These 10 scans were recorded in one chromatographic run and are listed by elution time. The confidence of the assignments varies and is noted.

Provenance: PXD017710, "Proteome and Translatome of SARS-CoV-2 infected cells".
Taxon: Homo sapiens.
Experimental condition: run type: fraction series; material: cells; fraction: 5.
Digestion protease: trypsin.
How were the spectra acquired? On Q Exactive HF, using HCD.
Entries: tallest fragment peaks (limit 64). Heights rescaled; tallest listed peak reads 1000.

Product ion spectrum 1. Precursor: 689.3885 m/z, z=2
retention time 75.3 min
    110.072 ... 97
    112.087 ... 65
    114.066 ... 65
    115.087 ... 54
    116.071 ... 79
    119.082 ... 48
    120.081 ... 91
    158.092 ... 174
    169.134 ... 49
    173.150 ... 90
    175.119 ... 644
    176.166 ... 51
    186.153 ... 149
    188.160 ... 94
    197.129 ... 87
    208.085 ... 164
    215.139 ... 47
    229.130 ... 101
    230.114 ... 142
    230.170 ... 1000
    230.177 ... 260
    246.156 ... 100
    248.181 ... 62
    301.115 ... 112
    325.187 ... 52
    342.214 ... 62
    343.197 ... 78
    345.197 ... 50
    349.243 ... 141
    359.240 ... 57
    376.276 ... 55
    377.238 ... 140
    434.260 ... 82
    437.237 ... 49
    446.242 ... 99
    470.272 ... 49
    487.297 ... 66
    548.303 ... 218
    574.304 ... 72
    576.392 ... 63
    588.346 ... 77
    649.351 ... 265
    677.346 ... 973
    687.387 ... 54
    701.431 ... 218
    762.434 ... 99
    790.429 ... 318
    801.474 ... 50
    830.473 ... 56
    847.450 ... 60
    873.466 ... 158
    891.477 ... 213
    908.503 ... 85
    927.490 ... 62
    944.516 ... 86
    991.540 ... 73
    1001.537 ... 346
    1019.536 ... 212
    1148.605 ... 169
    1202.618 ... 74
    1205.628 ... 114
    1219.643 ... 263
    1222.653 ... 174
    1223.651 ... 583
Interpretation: (+229.16)-FGNEITQLAR
Chance of being right: 99%
Chemical formula: C58[13C]4H101N16[15N]O18
Marked peaks: [(112.087, "imm. R-NH3"), (120.081, "imm. F"), (158.092, "y1-NH3"), (175.119, "y1"), (197.129, "int IT-H2O"), (215.139, "int IT"), (229.130, "y2-NH3"), (230.114, "int TQ"), (230.170, "whole tag"), (246.156, "y2"), (301.115, "int GNE"), (325.187, "int ITQ-H2O"), (342.214, "y3-NH3"), (343.197, "int ITQ"), (349.243, "a1"), (359.240, "y3"), (377.238, "b1"), (434.260, "b2"), (470.272, "y4-NH3"), (487.297, "y4"), (548.303, "b3"), (588.346, "y5"), (649.351, "a4"), (677.346, "b4"), (701.431, "y6"), (762.434, "a5"), (790.429, "b5"), (830.473, "y7"), (873.466, "b6-H2O"), (891.477, "b6"), (927.490, "y8-NH3"), (944.516, "y8"), (991.540, "a7"), (1001.537, "y9"), (1019.536, "b7")]

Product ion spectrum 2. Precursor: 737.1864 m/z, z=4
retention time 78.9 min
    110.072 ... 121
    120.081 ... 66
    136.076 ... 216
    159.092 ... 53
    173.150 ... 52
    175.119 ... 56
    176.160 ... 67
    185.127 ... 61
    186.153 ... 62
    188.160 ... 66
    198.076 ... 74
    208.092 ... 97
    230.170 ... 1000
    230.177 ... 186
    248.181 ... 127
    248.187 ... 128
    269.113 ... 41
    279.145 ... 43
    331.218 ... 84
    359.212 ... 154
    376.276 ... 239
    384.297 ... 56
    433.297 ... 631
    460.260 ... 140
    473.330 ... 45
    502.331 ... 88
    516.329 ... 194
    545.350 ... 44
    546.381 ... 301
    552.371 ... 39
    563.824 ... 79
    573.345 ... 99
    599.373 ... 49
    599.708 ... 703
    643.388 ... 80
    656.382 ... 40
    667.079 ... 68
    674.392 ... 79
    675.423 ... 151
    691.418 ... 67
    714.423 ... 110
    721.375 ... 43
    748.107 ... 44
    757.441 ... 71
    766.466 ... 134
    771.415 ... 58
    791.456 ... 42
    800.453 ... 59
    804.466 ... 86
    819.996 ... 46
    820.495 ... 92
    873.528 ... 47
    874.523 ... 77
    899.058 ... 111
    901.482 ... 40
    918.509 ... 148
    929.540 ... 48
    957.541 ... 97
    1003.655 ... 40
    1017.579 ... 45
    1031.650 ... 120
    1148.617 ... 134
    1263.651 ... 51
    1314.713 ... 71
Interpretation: (+229.16)-ETITK(+229.16)PPK(+229.16)VDMVNEEIGK(+229.16) picked at isotope +1
Chance of being right: 99%
Chemical formula: C120[13C]16H230N26[15N]4O38S
Marked peaks: [(230.170, "whole tag"), (331.218, "a1"), (359.212, "b1"), (376.276, "y1"), (433.297, "y2"), (460.260, "b2"), (516.329, "b5++"), (545.350, "a3"), (546.381, "y3"), (552.371, "int K(+229.16)PP"), (573.345, "b3"), (599.708, "b10+++"), (643.388, "b11+++"), (656.382, "b4-H2O"), (674.392, "b4"), (675.423, "y4"), (714.423, "b13+++"), (757.441, "b14+++"), (766.466, "int PPK(+229.16)VD"), (800.453, "b15+++"), (804.466, "y5"), (899.058, "b10++"), (901.482, "y6-NH3"), (918.509, "y6"), (957.541, "y13++"), (1003.655, "a5"), (1017.579, "y7"), (1031.650, "b5"), (1148.617, "y8"), (1263.651, "y9")]

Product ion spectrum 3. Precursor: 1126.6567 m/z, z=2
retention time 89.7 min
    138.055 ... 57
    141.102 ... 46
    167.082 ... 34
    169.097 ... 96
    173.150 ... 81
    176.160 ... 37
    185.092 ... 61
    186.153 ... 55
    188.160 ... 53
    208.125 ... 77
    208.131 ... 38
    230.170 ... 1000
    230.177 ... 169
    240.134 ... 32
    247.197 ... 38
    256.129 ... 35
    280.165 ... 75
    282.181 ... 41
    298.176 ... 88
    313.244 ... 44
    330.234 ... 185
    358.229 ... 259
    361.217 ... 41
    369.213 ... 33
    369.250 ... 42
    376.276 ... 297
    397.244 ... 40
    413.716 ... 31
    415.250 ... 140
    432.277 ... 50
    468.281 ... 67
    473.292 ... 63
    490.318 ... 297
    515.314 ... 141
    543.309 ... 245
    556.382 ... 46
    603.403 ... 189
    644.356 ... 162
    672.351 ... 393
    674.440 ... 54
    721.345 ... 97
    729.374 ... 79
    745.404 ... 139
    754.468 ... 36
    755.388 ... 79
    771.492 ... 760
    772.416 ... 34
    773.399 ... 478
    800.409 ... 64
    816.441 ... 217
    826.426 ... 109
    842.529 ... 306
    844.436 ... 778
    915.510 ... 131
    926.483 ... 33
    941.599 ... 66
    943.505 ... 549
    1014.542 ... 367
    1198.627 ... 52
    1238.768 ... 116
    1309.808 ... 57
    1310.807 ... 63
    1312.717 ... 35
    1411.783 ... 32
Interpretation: (+229.16)-QGQETAVAPSLVAPALNK(+229.16)
Chance of being right: 99%
Chemical formula: C94[13C]8H172N24[15N]2O30
Marked peaks: [(141.102, "int AP-CO"), (167.082, "int PS-H2O"), (169.097, "int AP"), (185.092, "int PS"), (230.170, "whole tag"), (240.134, "int APA"), (256.129, "int APS"), (280.165, "int PSL-H2O"), (282.181, "int PAL"), (298.176, "int PSL"), (330.234, "a1"), (358.229, "b1"), (369.213, "int APSL"), (376.276, "y1"), (397.244, "int PSLV"), (415.250, "b2"), (468.281, "int PSLVA"), (473.292, "y2-NH3"), (490.318, "y2"), (515.314, "a3"), (543.309, "b3"), (603.403, "y3"), (644.356, "a4"), (672.351, "b4"), (674.440, "y4"), (745.404, "a5"), (754.468, "y5-NH3"), (755.388, "b5-H2O"), (771.492, "y5"), (773.399, "b5"), (816.441, "a6"), (826.426, "b6-H2O"), (842.529, "y6"), (844.436, "b6"), (915.510, "a7"), (926.483, "b7-NH3"), (941.599, "y7"), (943.505, "b7"), (1014.542, "b8"), (1198.627, "b10"), (1238.768, "y10"), (1309.808, "y11"), (1310.807, "y11 iso1")]

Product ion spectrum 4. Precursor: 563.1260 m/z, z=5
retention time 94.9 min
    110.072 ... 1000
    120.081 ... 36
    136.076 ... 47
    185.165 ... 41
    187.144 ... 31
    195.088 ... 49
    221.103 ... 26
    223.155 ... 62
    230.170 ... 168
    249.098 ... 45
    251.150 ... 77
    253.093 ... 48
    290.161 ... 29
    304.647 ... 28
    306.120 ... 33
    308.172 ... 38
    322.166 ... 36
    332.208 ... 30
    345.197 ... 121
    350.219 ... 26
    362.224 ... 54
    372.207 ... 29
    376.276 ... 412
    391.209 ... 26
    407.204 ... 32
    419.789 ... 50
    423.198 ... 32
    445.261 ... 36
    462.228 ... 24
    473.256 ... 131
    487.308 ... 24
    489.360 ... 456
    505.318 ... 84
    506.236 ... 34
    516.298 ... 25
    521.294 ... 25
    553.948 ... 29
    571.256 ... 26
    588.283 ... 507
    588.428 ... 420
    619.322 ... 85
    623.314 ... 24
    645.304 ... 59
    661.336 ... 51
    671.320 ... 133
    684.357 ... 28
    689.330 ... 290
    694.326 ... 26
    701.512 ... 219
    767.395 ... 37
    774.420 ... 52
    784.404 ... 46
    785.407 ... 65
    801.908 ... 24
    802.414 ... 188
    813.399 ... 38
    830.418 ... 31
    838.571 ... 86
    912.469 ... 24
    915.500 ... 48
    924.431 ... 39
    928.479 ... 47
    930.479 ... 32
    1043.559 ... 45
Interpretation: (+229.16)-DQDTLIQHGIHDGLTVHLVIK(+229.16) picked at isotope +1
Chance of being right: 99%
Chemical formula: C120[13C]8H210N32[15N]2O36
Marked peaks: [(110.072, "imm. H"), (195.088, "int HG"), (223.155, "int IH-CO"), (230.170, "whole tag"), (251.150, "int IH"), (253.093, "int HD"), (308.172, "int HGI"), (345.197, "b1"), (350.219, "int VHL"), (376.276, "y1"), (419.789, "y5++"), (423.198, "int GIHD"), (445.261, "a2"), (473.256, "b2"), (489.360, "y2"), (553.948, "b13+++"), (571.256, "b3-NH3"), (588.283, "b3"), (588.428, "y3"), (619.322, "b9++"), (661.336, "a4"), (671.320, "b4-H2O"), (689.330, "b4"), (701.512, "y4"), (774.420, "a5"), (784.404, "b5-H2O"), (785.407, "b5-H2O iso1"), (801.908, "b12++"), (802.414, "b5"), (830.418, "b13++"), (838.571, "y5"), (915.500, "b6"), (928.479, "b15-H2O++"), (1043.559, "b7")]

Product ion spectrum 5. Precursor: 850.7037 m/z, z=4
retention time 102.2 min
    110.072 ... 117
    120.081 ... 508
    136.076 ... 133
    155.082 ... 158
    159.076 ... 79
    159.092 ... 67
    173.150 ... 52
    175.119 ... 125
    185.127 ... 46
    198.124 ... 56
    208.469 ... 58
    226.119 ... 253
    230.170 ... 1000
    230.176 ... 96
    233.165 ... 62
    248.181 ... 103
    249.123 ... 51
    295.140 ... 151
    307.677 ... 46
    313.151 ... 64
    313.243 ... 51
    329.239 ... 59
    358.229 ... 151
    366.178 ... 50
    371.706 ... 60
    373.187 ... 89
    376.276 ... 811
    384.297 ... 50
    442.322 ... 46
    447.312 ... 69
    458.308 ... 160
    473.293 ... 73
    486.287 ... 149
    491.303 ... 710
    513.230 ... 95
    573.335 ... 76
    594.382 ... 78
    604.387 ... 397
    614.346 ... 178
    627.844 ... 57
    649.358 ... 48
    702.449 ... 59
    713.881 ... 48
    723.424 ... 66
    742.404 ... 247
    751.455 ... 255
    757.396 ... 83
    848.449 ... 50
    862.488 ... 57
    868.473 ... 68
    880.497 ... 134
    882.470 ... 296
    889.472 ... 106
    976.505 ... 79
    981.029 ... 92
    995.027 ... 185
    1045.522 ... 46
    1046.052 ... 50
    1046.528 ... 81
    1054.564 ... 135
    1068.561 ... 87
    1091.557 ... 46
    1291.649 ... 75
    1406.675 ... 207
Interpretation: (+229.16)-QQQQFSSLDDK(+229.16)PQFPGASAEFIDK(+229.16) picked at isotope +1
Chance of being right: 99%
Chemical formula: C144[13C]12H239N34[15N]3O47
Marked peaks: [(120.081, "imm. F"), (155.082, "int PG"), (159.076, "int AS"), (198.124, "int PQ-CO"), (226.119, "int PQ"), (230.170, "whole tag"), (313.151, "int PGAS"), (358.229, "b1"), (373.187, "int PQF"), (376.276, "y1"), (473.293, "y2-H2O"), (486.287, "b2"), (491.303, "y2"), (513.230, "int PGASAE"), (604.387, "y3"), (614.346, "b3"), (742.404, "b4"), (751.455, "y4"), (862.488, "y5-H2O"), (880.497, "y5"), (882.470, "b11++"), (889.472, "b5"), (976.505, "b6"), (995.027, "b13++"), (1045.522, "b7-H2O"), (1046.528, "b7-H2O iso1"), (1068.561, "b14++"), (1291.649, "b9"), (1406.675, "b10")]

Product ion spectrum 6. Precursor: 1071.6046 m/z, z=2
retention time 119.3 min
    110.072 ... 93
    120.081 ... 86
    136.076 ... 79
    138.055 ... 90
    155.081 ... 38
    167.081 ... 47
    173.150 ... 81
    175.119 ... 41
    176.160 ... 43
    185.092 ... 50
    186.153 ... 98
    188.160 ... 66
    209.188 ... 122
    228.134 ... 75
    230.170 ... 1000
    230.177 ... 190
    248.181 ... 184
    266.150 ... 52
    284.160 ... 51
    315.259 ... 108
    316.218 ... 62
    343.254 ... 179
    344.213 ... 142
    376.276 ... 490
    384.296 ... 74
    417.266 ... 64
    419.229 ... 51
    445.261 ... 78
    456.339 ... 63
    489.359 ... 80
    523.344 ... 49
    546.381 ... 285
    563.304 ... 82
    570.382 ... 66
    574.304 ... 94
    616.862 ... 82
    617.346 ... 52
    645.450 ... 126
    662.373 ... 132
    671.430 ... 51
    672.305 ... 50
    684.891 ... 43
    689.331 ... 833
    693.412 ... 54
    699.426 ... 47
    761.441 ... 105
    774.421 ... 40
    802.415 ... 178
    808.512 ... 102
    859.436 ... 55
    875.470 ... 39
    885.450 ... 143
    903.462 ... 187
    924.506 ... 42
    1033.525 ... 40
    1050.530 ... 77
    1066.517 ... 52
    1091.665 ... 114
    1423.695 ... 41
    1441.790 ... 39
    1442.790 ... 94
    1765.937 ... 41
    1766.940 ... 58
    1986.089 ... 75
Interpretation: (+229.16)-NTEDITFPSVYVGLK(+229.16) picked at isotope +1
Chance of being right: 99%
Chemical formula: C93[13C]8H159N19[15N]2O29
Marked peaks: [(120.081, "imm. F"), (136.076, "imm. Y"), (167.081, "int PS-H2O"), (185.092, "int PS"), (230.170, "whole tag"), (266.150, "int PSV-H2O"), (284.160, "int PSV"), (316.218, "a1"), (344.213, "b1"), (376.276, "y1"), (417.266, "a2"), (419.229, "int VYVG"), (445.261, "b2"), (489.359, "y2"), (546.381, "y3"), (574.304, "b3"), (645.450, "y4"), (672.305, "b4-NH3"), (689.331, "b4"), (774.421, "a5"), (802.415, "b5"), (808.512, "y5"), (875.470, "a6"), (885.450, "b6-H2O"), (903.462, "b6"), (1050.530, "b7"), (1091.665, "y8")]

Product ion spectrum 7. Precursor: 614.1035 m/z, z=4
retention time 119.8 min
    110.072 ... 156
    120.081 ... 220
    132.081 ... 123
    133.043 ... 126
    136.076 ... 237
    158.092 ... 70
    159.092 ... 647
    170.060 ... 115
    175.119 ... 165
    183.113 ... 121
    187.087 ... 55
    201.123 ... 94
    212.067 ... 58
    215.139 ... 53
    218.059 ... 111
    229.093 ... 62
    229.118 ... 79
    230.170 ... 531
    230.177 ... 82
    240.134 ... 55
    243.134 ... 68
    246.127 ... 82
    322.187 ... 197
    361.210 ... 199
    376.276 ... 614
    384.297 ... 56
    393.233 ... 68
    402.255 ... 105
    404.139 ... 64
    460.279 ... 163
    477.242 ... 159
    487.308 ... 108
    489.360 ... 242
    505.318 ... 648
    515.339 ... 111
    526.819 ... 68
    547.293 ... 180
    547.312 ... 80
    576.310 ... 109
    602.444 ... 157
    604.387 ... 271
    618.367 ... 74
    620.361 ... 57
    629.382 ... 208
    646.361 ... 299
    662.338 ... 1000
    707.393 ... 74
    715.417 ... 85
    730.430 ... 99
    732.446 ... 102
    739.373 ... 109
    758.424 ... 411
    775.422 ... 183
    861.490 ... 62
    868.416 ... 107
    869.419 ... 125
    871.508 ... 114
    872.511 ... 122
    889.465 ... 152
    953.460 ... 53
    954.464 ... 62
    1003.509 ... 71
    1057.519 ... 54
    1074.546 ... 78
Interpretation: (+229.16)-DTTVIIWQVDPDTHLLK(+229.16) picked at isotope +1
Chance of being right: 75%
Marked peaks: [(110.072, "imm. H"), (159.092, "imm. W"), (230.170, "whole tag"), (376.276, "y1"), (489.360, "y2"), (526.819, "y7++"), (547.293, "b3"), (602.444, "y3"), (618.367, "a4"), (646.361, "b4")]

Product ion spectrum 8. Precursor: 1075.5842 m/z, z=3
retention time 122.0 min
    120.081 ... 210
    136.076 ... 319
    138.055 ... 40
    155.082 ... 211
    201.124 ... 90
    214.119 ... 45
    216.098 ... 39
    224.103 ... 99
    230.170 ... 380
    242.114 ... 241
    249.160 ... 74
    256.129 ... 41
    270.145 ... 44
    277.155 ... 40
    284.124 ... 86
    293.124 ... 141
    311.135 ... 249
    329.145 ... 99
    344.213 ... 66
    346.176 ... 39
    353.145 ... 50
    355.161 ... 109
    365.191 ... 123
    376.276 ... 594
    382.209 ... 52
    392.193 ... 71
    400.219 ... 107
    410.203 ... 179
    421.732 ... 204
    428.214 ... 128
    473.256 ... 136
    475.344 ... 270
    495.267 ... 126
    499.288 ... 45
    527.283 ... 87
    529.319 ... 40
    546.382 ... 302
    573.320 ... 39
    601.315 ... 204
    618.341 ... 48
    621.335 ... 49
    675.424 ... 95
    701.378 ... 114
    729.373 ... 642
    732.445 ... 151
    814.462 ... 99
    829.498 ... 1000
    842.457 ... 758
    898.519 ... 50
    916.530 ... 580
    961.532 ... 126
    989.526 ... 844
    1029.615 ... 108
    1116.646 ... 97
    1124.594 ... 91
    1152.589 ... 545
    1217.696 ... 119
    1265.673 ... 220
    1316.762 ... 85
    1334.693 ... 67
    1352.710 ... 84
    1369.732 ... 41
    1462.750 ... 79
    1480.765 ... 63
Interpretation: (+229.16)-NEQQLFYISQPGSSVVTSLSPGEAVK(+229.16) picked at isotope +1
Chance of being right: 99%
Chemical formula: C138[13C]8H233N33[15N]2O46
Marked peaks: [(120.081, "imm. F"), (136.076, "imm. Y"), (155.082, "int PG"), (201.124, "int IS"), (216.098, "int SQ"), (224.103, "int PGS-H2O"), (230.170, "whole tag"), (242.114, "int PGS"), (249.160, "int YI-CO"), (277.155, "int YI"), (284.124, "int PGE"), (329.145, "int PGSS"), (344.213, "b1"), (355.161, "int PGEA"), (376.276, "y1"), (428.214, "int PGSSV"), (473.256, "b2"), (475.344, "y2"), (527.283, "int PGSSVV"), (546.382, "y3"), (573.320, "a3"), (601.315, "b3"), (675.424, "y4"), (701.378, "a4"), (729.373, "b4"), (732.445, "y5"), (814.462, "a5"), (829.498, "y6"), (842.457, "b5"), (898.519, "y7-H2O"), (916.530, "y7"), (961.532, "a6"), (989.526, "b6"), (1029.615, "y8"), (1116.646, "y9"), (1124.594, "a7"), (1152.589, "b7"), (1217.696, "y10"), (1265.673, "b8"), (1316.762, "y11"), (1334.693, "b9-H2O"), (1352.710, "b9"), (1462.750, "b10-H2O"), (1480.765, "b10")]

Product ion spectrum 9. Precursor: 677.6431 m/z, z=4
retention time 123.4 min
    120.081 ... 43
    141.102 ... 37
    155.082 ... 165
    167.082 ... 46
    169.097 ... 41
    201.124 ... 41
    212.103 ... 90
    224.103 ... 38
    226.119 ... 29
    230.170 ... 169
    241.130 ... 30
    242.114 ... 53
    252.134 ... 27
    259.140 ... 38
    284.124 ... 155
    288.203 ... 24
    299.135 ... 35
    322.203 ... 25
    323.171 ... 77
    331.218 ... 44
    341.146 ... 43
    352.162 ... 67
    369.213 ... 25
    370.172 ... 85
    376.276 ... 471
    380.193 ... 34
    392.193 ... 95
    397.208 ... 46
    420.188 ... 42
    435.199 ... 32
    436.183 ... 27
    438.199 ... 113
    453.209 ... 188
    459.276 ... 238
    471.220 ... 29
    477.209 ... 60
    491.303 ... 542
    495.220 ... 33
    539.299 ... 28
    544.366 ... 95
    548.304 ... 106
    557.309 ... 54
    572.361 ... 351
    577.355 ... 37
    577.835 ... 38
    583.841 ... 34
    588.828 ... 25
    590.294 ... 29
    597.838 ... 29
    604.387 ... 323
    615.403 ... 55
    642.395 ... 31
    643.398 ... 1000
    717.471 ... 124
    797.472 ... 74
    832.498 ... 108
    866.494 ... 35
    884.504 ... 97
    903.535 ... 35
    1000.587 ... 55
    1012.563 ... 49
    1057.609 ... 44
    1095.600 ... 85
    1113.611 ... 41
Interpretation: (+229.16)-TQIAPGSQTVLGIGPGPADLIDK(+229.16) picked at isotope +1
Chance of being right: 99%
Chemical formula: C115[13C]8H206N28[15N]2O37
Marked peaks: [(141.102, "int AP-CO"), (155.082, "int PG"), (169.097, "int AP"), (201.124, "int TV"), (212.103, "int GPG"), (224.103, "int PGS-H2O"), (226.119, "int APG"), (230.170, "whole tag"), (242.114, "int PGS"), (252.134, "int PGP"), (284.124, "int PAD"), (323.171, "int PGPA"), (331.218, "b1"), (341.146, "int GPAD"), (370.172, "int PGSQ"), (376.276, "y1"), (397.208, "int PADL"), (438.199, "int PGPAD"), (459.276, "b2"), (471.220, "int PGSQT"), (491.303, "y2"), (544.366, "a3"), (572.361, "b3"), (577.835, "y9++"), (597.838, "y10-NH3++"), (604.387, "y3"), (615.403, "a4"), (643.398, "b4"), (717.471, "y4"), (797.472, "b6"), (832.498, "y5"), (866.494, "b7-H2O"), (884.504, "b7"), (903.535, "y6"), (1000.587, "y7"), (1012.563, "b8"), (1057.609, "y8"), (1095.600, "b9-H2O"), (1113.611, "b9")]

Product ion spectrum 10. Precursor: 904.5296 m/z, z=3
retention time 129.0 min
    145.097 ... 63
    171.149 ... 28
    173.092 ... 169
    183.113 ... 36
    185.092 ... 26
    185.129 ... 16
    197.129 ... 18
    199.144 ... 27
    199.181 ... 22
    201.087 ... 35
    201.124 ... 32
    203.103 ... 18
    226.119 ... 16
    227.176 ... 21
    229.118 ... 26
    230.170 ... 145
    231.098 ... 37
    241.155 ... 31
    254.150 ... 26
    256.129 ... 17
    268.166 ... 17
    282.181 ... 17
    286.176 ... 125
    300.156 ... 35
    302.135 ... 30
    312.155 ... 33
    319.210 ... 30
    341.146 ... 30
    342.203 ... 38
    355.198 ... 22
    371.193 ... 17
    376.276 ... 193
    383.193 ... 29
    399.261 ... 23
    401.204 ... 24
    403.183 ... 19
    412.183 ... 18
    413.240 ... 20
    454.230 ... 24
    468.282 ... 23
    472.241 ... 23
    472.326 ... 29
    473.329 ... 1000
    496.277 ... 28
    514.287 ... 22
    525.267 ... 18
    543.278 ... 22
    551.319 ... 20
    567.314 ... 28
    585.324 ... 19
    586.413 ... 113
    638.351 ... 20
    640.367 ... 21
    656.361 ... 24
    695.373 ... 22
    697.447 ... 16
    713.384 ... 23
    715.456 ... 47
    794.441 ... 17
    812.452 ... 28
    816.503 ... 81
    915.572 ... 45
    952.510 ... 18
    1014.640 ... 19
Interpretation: TALLDAAGVASLLTTAEVVVTEIPK(+229.16)
Chance of being right: 99%
Chemical formula: C119[13C]4H212N27[15N]O39
Marked peaks: [(145.097, "a2"), (171.149, "int VV-CO"), (173.092, "b2"), (183.113, "int SL-H2O"), (185.092, "int TT-H2O"), (185.129, "int AL"), (199.144, "int VV"), (199.181, "int LL-CO"), (201.087, "int AE"), (201.124, "int SL"), (203.103, "int TT"), (227.176, "int LL"), (229.118, "int LD"), (230.170, "whole tag"), (231.098, "int TE"), (268.166, "b3-H2O"), (286.176, "b3"), (300.156, "int LDA"), (302.135, "int TAE"), (342.203, "int LLD"), (371.193, "int LDAA"), (376.276, "y1"), (399.261, "b4"), (401.204, "int TAEV"), (403.183, "int TTAE"), (413.240, "int ALLD"), (473.329, "y2"), (496.277, "b5-H2O"), (514.287, "b5"), (567.314, "b6-H2O"), (585.324, "b6"), (586.413, "y3"), (638.351, "b7-H2O"), (656.361, "b7"), (695.373, "b8-H2O"), (697.447, "y4-H2O"), (713.384, "b8"), (715.456, "y4"), (794.441, "b9-H2O"), (812.452, "b9"), (816.503, "y5"), (915.572, "y6"), (952.510, "b11-H2O"), (1014.640, "y7")]